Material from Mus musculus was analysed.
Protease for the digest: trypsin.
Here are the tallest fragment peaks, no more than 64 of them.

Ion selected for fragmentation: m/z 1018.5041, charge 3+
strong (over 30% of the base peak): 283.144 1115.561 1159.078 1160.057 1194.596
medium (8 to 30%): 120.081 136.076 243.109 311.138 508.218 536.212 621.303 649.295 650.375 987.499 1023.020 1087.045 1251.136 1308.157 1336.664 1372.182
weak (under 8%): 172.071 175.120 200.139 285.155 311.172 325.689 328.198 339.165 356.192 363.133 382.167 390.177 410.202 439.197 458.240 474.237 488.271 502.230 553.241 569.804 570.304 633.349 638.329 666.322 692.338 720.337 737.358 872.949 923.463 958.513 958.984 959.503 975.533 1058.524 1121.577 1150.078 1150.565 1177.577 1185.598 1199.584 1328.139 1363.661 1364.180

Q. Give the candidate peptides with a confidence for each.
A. YFAGNLASGGAAGATSLC(cam)FVYPLDFARTR (secure)

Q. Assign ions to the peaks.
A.
* 1194.60 = y23++
* 1159.08 = y22++
* 1115.56 = y21++
* 283.14 = a2
* 136.08 = immonium Y
* 650.38 = y5
* 1372.18 = y27++
* 311.14 = b2
* 1336.66 = y26++
* 1251.14 = y24++
* 536.21 = b5-NH3
* 1087.05 = y20++
* 1023.02 = y18++
* 987.50 = y17++
* 120.08 = immonium F
* 1308.16 = y25++
* 243.11 = int AGN
* 649.30 = b6-NH3
* 958.51 = y8-NH3
* 1058.52 = y19++
* 488.27 = y8++
* 356.19 = int AGNL
* 666.32 = b6
* 720.34 = b7-NH3
* 1185.60 = y23-H2O++
* 1150.08 = y22-H2O++
* 175.12 = y1
* 638.33 = a6
* 325.69 = y5++
* 553.24 = b5
* 872.95 = y14++
* 570.30 = y9++ isotope
* 569.80 = y9++
* 285.16 = int GNL
* 1363.66 = y27-NH3++
* 975.53 = y8
* 923.46 = y15++
* 390.18 = int FAGN
* 1150.57 = y22-NH3++
* 737.36 = b7
* 633.35 = y5-NH3
* 1121.58 = y9-NH3
* 1328.14 = y26-NH3++
* 172.07 = int GN
* 439.20 = b4
* 958.98 = y16++

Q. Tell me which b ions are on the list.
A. b2, b4, b5, b6 and b7.

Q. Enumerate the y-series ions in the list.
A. y1, y5, y8, y9, y14, y15, y16, y17, y18, y19, y20, y21, y22, y23, y24, y25, y26 and y27.

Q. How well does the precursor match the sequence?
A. Compared with the calculated m/z (1018.5028), the error amounts to +1.3 ppm.